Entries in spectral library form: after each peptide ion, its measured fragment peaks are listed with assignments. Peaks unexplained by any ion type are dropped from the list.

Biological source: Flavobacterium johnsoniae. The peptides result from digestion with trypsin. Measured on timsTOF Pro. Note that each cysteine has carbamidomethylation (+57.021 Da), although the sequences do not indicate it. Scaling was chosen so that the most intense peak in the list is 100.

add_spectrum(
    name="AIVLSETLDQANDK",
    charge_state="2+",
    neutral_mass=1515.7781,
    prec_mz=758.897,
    mzs=[284.1989, 376.1779, 447.2166, 484.3110, 551.7535, 617.3029, 657.8354, 658.3107, 690.3083, 696.3796, 803.3860, 904.4401, 1033.4846, 1102.4838, 1103.5068, 1120.5059, 1233.5966, 1332.6500],
    intensities=[8, 8, 17, 14, 7, 13, 8, 7, 25, 6, 31, 36, 21, 7, 10, 100, 49, 6],
    annotation=["b3", "y3", "y4", "b5", "y10-H2O++", "y11++", "y12-H2O++", "y12-NH3++", "y6", "b7-H2O", "y7", "y8", "y9", "y10-H2O", "y10-NH3", "y10", "y11", "y12"]
)
How sure: very high, 99%